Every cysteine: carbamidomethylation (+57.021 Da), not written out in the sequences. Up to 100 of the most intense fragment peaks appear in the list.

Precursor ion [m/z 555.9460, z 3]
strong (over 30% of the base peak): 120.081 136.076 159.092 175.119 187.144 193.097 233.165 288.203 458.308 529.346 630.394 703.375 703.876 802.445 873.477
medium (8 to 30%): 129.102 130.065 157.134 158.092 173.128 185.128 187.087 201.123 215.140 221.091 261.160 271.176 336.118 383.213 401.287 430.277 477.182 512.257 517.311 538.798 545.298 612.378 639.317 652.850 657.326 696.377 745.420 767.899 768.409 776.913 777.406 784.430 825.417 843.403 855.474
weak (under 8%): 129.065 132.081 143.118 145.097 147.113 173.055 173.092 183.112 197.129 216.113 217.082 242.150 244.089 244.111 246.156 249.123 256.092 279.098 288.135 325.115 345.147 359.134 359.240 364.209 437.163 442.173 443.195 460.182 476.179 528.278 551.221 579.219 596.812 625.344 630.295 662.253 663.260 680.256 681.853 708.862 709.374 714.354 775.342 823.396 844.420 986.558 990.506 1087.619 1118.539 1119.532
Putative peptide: GYDGWTLAGDTAGLIR (99%)
Mods: none | Calculated mass: 1664.8158 Da | Error: +0.2 ppm | Explained intensity: 60% | Order not shown by the fragments: G1-Y2, G4-W5
What each peak is: 193.097 a2+, 458.308 y4+, 288.203 y2+, 136.076 imm Y, 175.119 y1+, 159.092 imm W, 529.346 y5+, 630.394 y6+, 802.445 y8+, 873.477 y9+, 187.144 TL-CO internal, 221.091 b2+, 215.140 TL internal, 855.474 y9-H2O+, 784.430 y8-H2O+, 271.176 y2-NH3+, 745.420 y7+, 336.118 b3+, 401.287 y3+, 158.092 y1-NH3+, 185.128 LA internal, 157.134 LA-CO internal, 612.378 y6-H2O+, 986.558 y10+, 1087.619 y11+, 242.150 LAG internal, 244.111 GW internal, 662.253 b6-H2O+, 551.221 a5+, 460.182 DGWT internal, 217.082 DT internal, 244.089 AGD internal, 197.129 TL-H2O internal, 288.135 WT internal, 775.342 b7-H2O+, 359.134 DGW internal, 279.098 YD internal, 129.065 AG internal, 173.055 DG internal, 145.097 TA-CO internal, 173.092 TA internal, 216.113 GW-CO internal, 579.219 b5+, 364.209 y7-H2O++

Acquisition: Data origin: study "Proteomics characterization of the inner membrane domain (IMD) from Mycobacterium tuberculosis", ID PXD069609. This one is from Mycobacterium tuberculosis TBR27. Membrane fractions pelleted, SDS-PAGE short run, in-gel trypsin digestion; nanoLC on C18 column, 150 min gradient, Q Exactive DDA, HCD. Recorded for this sample: material: inner membrane domain fraction; medium: Middlebrook 7H9 with OADC. Protease used: trypsin. Run on Q Exactive.